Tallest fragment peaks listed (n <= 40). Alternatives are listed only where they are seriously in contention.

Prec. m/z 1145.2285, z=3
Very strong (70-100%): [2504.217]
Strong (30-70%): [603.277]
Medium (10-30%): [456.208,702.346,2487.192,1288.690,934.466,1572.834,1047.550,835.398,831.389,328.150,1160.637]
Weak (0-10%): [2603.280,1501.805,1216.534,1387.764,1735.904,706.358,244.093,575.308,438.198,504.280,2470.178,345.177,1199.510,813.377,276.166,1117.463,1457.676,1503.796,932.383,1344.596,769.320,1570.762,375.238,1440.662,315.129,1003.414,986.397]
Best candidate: [Formyl]-IADQFVEVPGGTNNNNYANVQLIVEMAEVTR (90%)
Elemental formula: C148H233N41O51S; Calculated monoisotopic mass: 3432.6620 Da; Mass error: +0.5 ppm; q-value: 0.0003; Observed mass: 3432.664 Da; Order not shown by the fragments: I1-D3, P9-N16, T30-R31
Fragment assignments: y23 2504.217; b5 603.277; b4 456.208; b6 702.346; y23-NH3 2487.192; y11 1288.690; y8 934.466; y14 1572.834; y9 1047.550; y7 835.398; b7 831.389; b3 328.150; y10 1160.637; y24 2603.280; y13 1501.805; y12 1387.764; y15 1735.904; y6 706.358; int. DQ 244.093; y5 575.308; b4-H2O 438.198; y4 504.280; b7-H2O 813.377; y2 276.166; y3 375.238; int. ADQ 315.129

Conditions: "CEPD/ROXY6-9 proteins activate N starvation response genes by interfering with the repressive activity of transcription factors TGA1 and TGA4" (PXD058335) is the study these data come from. The biological material was derived from Arabidopsis thaliana. Sample details: strain: Col-0; material: root; treatment: biotin 150 µM, 1 h; extract: streptavidin pull-down of biotinylated proteins. The proteins underwent trypsin digestion. Instrument of acquisition: Q Exactive HF. The peak lists were processed by MaxQuant, which moves fragments of known charge to their 1+ m/z.